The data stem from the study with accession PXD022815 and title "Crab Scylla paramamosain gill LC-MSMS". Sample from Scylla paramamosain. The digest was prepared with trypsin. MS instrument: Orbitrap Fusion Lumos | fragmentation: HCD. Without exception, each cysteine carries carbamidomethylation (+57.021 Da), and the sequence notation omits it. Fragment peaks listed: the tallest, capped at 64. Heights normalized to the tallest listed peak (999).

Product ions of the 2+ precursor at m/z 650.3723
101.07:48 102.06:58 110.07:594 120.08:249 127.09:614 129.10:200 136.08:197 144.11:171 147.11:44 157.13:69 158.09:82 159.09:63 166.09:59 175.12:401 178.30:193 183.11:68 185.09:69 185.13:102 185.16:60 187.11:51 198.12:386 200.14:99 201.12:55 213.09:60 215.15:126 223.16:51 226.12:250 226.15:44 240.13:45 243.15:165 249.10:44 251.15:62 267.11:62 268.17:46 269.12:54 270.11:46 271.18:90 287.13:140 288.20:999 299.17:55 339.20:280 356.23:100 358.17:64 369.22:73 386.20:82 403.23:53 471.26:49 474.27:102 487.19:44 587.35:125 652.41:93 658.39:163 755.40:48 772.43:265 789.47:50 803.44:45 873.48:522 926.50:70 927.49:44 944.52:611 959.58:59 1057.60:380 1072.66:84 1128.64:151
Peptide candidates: {"K[Carbamyl]ALATNALADLR": "weak, 45%", "[Carbamyl]-KALATNALADLR": "weak, 40%"}
These differ only in where the modification sits.
Species: Scylla paramamosain
Peak identities for the first candidate: a1 = 144.11, internal-AL-28 = 157.13, y1-17 = 158.09, y1 = 175.12, internal-AL = 185.13, a2 = 215.15, b2-17 = 226.12, b2 = 243.15, internal-ATN-18 = 269.12, y2-17 = 271.18, internal-ATN = 287.13, y2 = 288.20, internal-NAL = 299.17, b3-17 = 339.20, b3 = 356.23, internal-ATNA = 358.17, y3-17 = 386.20, y3 = 403.23, y4 = 474.27, y5 = 587.35, y6 = 658.39, y7-17 = 755.40, y7 = 772.43, y8 = 873.48, y9-18 = 926.50, y9-17 = 927.49, y9 = 944.52, y10 = 1057.60, y11 = 1128.64